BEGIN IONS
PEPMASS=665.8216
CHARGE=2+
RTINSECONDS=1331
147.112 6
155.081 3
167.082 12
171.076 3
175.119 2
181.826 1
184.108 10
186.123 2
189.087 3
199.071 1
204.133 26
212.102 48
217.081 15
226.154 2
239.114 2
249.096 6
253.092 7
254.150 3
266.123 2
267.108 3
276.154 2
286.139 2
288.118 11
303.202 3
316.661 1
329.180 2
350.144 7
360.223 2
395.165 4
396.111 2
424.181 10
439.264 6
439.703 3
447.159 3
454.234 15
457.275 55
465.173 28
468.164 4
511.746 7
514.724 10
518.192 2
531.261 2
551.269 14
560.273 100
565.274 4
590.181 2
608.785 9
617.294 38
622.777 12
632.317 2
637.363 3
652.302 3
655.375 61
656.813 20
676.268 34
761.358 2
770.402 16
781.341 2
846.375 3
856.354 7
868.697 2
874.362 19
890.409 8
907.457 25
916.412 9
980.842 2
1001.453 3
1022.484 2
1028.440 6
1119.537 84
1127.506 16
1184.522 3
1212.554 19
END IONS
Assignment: PNPDHDPTPGVGK (confident)
Molecular formula: C57H87N17O20; Calculated monoisotopic mass: 1329.6313 Da; Share of listed intensity explained: 81%; Backbone bonds with an ion: 11 of 12; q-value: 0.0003; Order not fixed by the main ion series: P7-T8
Fragment assignments: y(1)+ = 147.112 | internal PG = 155.081 | a(2)+ = 184.108 | y(2)-H2O+ = 186.123 | y(2)+ = 204.133 | b(2)+ = 212.102 | internal DH = 253.092 | internal PGV = 254.150 | y(3)+ = 303.202 | internal PDH = 350.144 | y(4)+ = 360.223 | b(4)+ = 424.181 | y(9)++ = 454.234 | y(5)+ = 457.275 | internal PDHD = 465.173 | y(10)++ = 511.746 | b(10)++ = 514.724 | y(11)-H2O++ = 551.269 | y(11)++ = 560.273 | y(12)-NH3++ = 608.785 | y(12)++ = 617.294 | y(7)-H2O+ = 637.363 | y(7)+ = 655.375 | precursor-H2O++ = 656.813 | b(6)+ = 676.268 | y(8)+ = 770.402 | a(8)+ = 846.375 | b(8)-H2O+ = 856.354 | b(8)+ = 874.362 | y(9)+ = 907.457 | y(10)+ = 1022.484 | b(10)+ = 1028.440 | y(11)+ = 1119.537 | b(11)+ = 1127.506 | b(12)+ = 1184.522

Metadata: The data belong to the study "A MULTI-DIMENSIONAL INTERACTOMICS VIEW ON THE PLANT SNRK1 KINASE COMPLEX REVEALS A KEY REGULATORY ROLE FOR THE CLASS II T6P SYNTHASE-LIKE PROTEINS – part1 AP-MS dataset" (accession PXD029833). The sample was taken from Arabidopsis thaliana. Proteins were digested with trypsin.